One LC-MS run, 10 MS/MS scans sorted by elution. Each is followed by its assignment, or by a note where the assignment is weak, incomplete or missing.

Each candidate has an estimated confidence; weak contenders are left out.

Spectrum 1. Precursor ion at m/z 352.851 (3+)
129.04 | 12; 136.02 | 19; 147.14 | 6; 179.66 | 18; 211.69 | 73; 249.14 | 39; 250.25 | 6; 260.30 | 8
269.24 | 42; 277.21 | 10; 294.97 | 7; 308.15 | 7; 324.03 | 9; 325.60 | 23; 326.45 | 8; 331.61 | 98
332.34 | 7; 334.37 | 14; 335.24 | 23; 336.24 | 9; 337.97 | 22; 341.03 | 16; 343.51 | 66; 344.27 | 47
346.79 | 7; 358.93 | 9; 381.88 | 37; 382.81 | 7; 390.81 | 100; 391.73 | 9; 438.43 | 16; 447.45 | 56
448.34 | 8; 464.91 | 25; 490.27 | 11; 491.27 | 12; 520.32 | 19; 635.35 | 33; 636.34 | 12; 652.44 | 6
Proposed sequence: YIKDDM[Oxidation]KK (near certain)
Modified residues: oxidation on M6; Chemical formula: C46H77N11O15S; Explained intensity: 46%; Cleavages seen: 6 of 7
Peaks accounted for:
y6++	390.81
y3++	211.69
y7++	447.45
y4++	269.24
a2	249.14
b5	635.35
b4	520.32
imm(Y)	136.02
y7-H2O++	438.43
y1-H2O	129.04
b5 iso1	636.34
b2	277.21
y1	147.14
y5	652.44

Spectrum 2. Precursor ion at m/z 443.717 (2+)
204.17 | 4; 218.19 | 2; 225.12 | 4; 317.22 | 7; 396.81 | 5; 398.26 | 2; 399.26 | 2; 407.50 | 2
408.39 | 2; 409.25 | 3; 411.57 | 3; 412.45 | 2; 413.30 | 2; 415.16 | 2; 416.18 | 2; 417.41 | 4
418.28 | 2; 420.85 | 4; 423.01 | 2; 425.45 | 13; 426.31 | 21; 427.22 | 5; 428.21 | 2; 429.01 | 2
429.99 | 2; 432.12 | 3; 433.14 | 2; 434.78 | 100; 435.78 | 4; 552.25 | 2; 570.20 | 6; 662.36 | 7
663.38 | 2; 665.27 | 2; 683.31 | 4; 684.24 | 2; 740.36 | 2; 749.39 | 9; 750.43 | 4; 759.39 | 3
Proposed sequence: HSSEEIGK (near certain)
Modified residues: none; Chemical formula: C36H59N11O15; Explained intensity: 61%; Cleavages seen: 5 of 7; Organism: Clostridioides difficile
Peaks accounted for:
prec-H2O++	434.78
y7	749.39
y6	662.36
y3	317.22
b5	570.20
b2	225.12
b6	683.31
y2	204.17
y7 iso1	750.43
b7	740.36
b6 iso1	684.24
b6-H2O	665.27
b5-H2O	552.25
y6 iso1	663.38

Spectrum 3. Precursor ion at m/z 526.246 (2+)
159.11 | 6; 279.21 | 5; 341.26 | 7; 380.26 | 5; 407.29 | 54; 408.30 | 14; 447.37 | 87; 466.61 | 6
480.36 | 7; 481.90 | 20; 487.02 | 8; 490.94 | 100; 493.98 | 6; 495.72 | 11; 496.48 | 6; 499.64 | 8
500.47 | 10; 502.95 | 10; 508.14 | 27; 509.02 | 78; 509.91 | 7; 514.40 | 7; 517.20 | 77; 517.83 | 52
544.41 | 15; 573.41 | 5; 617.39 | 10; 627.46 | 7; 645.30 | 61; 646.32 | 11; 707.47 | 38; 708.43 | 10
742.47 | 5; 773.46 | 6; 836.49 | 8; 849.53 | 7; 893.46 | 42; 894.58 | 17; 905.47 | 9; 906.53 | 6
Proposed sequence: ASGEYHPYK (near certain)
Modified residues: none; Chemical formula: C48H66N12O15; Explained intensity: 72%; Cleavages seen: 8 of 8
Peaks accounted for:
y8++	490.94
y7++	447.37
prec-H2O++	517.20
b6	645.30
y3	407.29
y7	893.46
y5	707.47
b5	508.14
y8-H2O++	481.90
y7 iso1	894.58
y4	544.41
y3 iso1	408.30
b6 iso1	646.32
a6	617.39
y5 iso1	708.43
b8	905.47
y6	836.49
a5	480.36
b6-H2O	627.46
b2	159.11
b8 iso1	906.53
b7	742.47

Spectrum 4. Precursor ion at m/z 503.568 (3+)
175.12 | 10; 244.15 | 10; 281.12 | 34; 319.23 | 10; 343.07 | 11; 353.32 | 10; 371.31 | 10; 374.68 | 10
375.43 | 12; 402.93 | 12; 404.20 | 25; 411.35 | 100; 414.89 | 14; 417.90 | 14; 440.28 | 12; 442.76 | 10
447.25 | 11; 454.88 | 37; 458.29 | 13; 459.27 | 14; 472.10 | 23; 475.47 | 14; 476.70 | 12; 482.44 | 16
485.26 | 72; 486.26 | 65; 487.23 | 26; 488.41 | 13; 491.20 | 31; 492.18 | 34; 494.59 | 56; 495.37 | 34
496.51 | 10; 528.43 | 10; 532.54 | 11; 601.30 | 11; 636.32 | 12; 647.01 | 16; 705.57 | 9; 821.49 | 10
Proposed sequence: VGDTDITGM[Oxidation]NDLNK (very likely)
Modified residues: oxidation on M9; Chemical formula: C60H101N17O26S; Explained intensity: 12%; Cleavages seen: 3 of 13; Organism: Clostridioides difficile
Peaks accounted for:
y8++	454.88
y7++	404.20
b6	601.30
a3 or y2-NH3	244.15
b8-H2O++	371.31
y13++	705.57

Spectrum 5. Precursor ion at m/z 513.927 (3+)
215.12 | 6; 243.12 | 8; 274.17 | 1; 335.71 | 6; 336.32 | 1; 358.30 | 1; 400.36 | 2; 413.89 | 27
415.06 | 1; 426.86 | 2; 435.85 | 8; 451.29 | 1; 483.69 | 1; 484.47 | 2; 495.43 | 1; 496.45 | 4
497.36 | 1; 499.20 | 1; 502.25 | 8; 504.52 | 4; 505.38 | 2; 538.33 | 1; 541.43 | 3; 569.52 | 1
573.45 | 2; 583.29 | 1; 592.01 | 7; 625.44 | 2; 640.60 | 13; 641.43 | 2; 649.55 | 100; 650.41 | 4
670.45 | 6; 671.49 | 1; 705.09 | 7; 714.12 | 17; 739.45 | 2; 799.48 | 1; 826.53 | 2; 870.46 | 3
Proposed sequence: LEDTDKVNSSYLR (near certain)
Modified residues: none; Chemical formula: C65H106N18O25; Explained intensity: 59%; Cleavages seen: 5 of 12
Peaks accounted for:
y11++	649.55
y12++	714.12
y11-H2O++	640.60
b2	243.12
y10++	592.01
a2	215.12
y9++	541.43
y5	625.44

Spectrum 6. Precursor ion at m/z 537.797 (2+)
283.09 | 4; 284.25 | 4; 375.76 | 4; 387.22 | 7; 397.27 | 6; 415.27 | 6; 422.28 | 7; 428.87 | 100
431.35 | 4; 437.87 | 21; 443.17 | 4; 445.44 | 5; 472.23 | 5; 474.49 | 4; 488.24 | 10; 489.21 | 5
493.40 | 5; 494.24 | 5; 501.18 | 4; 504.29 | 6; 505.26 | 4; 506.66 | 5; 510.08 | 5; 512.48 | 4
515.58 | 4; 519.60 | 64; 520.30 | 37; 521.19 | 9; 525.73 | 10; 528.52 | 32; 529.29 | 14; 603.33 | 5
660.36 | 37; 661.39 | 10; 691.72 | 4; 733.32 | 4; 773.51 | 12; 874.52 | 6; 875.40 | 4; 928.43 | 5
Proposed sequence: LSTIGDPMIK (near certain)
Modified residues: none; Chemical formula: C47H83N11O15S; Explained intensity: 54%; Cleavages seen: 6 of 9
Peaks accounted for:
y8-H2O++	428.87
y6	660.36
prec-H2O++	528.52
y8++	437.87
y7	773.51
y4	488.24
y6 iso1	661.39
y8	874.52
b4	415.27
b4-H2O	397.27
b5	472.23
b9	928.43
y5	603.33
y8 iso1	875.40
b3-H2O	284.25

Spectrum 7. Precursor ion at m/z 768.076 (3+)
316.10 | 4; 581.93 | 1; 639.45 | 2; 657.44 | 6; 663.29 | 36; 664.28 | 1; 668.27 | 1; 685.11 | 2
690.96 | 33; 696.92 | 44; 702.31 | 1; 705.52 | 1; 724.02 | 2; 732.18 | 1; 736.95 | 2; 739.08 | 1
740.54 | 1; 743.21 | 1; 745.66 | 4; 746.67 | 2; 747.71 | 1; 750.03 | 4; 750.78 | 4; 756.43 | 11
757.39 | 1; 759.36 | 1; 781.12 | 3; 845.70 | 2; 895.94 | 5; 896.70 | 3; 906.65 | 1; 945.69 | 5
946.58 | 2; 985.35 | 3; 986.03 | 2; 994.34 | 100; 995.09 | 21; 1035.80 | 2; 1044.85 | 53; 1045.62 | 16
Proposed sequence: DVTPVTEAVLDKQTNQTTTIK (near certain)
Modified residues: none; Chemical formula: C98H168N26O37; Explained intensity: 66%; Cleavages seen: 6 of 20
Peaks accounted for:
y18++	994.34
y19++	1044.85
y19+++	696.92
y18+++	663.29
y17++	945.69
y16++	895.94
b3	316.10
y13++	745.66
y14++	781.12
y19-H2O++	1035.80

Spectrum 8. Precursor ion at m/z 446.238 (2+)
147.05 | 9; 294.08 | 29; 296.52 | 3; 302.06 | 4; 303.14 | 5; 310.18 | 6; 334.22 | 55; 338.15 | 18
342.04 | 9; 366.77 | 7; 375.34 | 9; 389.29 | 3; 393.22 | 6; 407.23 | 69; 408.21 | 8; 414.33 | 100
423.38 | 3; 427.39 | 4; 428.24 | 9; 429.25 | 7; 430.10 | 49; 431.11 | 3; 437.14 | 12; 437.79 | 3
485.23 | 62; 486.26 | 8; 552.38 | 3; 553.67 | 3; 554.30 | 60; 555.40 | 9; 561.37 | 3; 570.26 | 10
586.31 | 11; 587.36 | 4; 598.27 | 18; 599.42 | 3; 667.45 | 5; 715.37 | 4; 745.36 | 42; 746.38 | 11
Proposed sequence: [Gln->pyro-Glu]-QLLM[Oxidation]IM[Oxidation]K (near certain)
Modified residues: cyclisation to pyroglutamate on the N-terminus, oxidation on M4 and oxidation on M6; Chemical formula: C39H70N8O11S2; Explained intensity: 64%; Cleavages seen: 5 of 6
Peaks accounted for:
y3	407.23
b4	485.23
y4	554.30
y5++	334.22
b6	745.36
y2	294.08
b5	598.27
b3	338.15
prec-H2O++	437.14
b6 iso1	746.38
a5	570.26
y1	147.05
y4 iso1	555.40
b4 iso1	486.26
y3 iso1	408.21
a3	310.18
y5	667.45
b5 iso1	599.42
y3-H2O	389.29

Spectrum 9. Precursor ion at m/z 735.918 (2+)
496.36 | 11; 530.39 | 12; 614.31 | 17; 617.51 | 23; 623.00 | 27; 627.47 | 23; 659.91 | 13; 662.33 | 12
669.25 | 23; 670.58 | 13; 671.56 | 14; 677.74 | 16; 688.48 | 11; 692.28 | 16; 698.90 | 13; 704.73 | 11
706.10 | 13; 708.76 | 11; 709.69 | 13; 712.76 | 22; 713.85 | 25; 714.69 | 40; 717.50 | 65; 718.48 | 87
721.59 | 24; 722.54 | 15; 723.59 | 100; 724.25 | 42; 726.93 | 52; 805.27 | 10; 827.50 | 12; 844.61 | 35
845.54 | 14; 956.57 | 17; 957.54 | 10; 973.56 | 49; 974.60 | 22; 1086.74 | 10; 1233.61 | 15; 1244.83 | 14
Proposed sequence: ILSALELNSNGALR (very likely)
Modified residues: none; Chemical formula: C63H111N19O21; Explained intensity: 32%; Cleavages seen: 6 of 13
Peaks accounted for:
prec-H2O++	726.93
y9	973.56
y8	844.61
y12++	623.00
b6	627.47
y6	617.51
y9 iso1	974.60
y9-NH3	956.57
y8 iso1	845.54
y12	1244.83
y5	530.39
y9-NH3 iso1	957.54
y10	1086.74

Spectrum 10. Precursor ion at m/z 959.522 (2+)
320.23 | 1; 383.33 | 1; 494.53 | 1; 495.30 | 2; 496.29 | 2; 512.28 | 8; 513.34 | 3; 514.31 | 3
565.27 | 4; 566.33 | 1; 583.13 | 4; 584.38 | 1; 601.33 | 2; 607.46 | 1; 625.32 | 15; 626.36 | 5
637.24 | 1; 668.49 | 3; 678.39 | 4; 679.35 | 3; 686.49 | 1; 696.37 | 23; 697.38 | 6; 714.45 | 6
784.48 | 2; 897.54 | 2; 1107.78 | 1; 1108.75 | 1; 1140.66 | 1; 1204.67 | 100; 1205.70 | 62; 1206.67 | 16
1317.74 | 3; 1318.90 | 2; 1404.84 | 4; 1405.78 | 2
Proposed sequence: SLELASIPPILFSEVM[Oxidation]R (toss-up); alternatively SLELASIPPIIFSEVM[Oxidation]R (toss-up)
I/L variants: identical fragment masses.
Peaks accounted for under the best match:
y10	1204.67
y10 iso1	1205.70
b7-H2O	696.37
b7	714.45
y12	1404.84
y11	1317.74
b5	514.31
b5-H2O	496.29
y12 iso1	1405.78
y7	897.54
b6	601.33
y11 iso1	1318.90
y6	784.48

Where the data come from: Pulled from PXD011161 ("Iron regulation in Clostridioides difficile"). Taxon: Clostridioides difficile 050-P50-2011. The study examines how Clostridioides difficile adapts to iron limitation and what role the ferric uptake regulator Fur plays, using transcriptomics, proteomics and metabolomics. Wild type and a fur mutant were grown in minimal medium with low (0.2 µM) or high (15 µM) iron and harvested in exponential phase. Experimental condition: material: cells (cytoplasmic proteome); genotype: wild type; treatment: high iron; dose: 15 µM iron; time: exponential growth phase; medium: Clostridium difficile minimal medium (CDMM). Protein digestion was performed with trypsin. MS2 spectra: CID, acquired on LTQ Orbitrap Elite. Expect fragment mass errors of up to 0.5 m/z.